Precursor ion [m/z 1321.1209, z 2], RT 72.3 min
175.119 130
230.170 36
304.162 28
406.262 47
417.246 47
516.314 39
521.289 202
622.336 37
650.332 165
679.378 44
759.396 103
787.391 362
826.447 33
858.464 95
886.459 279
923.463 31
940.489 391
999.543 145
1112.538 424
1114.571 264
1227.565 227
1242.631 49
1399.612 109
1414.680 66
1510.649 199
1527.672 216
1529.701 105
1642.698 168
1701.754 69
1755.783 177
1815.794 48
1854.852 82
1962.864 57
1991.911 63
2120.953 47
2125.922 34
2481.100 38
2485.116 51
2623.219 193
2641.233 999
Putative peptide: (tmtpro)-TDEHVIDQGDDGDNFYVIER
P(correct): 0.99
Not ruled out: none found
Molecular formula: C107[13C]7H170N28[15N]2O42
Theoretical neutral mass: 2640.2264 Da
Share of listed intensity explained: 95%
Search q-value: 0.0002
Organism: Rattus norvegicus
Measured neutral mass: 2640.227 Da
Order not fixed by the main ion series: G9-D10, G12-D13
Interpreted peaks: 175.119 [y_1]; 304.162 [y_2]; 406.262 [b_1]; 417.246 [y_3]; 516.314 [y_4]; 521.289 [b_2]; 622.336 [a_3]; 650.332 [b_3]; 679.378 [y_5]; 759.396 [a_4]; 787.391 [b_4]; 826.447 [y_6]; 858.464 [a_5]; 886.459 [b_5]; 923.463 [y_7-NH3]; 940.489 [y_7]; 999.543 [b_6]; 1112.538 [y_9]; 1114.571 [b_7]; 1227.565 [y_10]; 1242.631 [b_8]; 1399.612 [y_12]; 1414.680 [b_10]; 1510.649 [y_13-NH3]; 1527.672 [y_13]; 1529.701 [b_11]; 1642.698 [y_14]; 1701.754 [b_13]; 1755.783 [y_15]; 1815.794 [b_14]; 1854.852 [y_16]; 1962.864 [b_15]; 1991.911 [y_17]; 2120.953 [y_18]; 2125.922 [b_16]; 2641.233 [prec]

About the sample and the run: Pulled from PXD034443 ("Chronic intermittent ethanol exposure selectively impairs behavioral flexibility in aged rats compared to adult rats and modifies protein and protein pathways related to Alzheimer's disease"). Material from Rattus norvegicus was analysed. Conditions of this sample: material: hippocampus; time: young adult (8 weeks old at start); tmt mix: ethanol gavage and water gavage rats; fraction: 1. Enzyme used for proteolysis: trypsin. The peptides were measured on Q Exactive HF.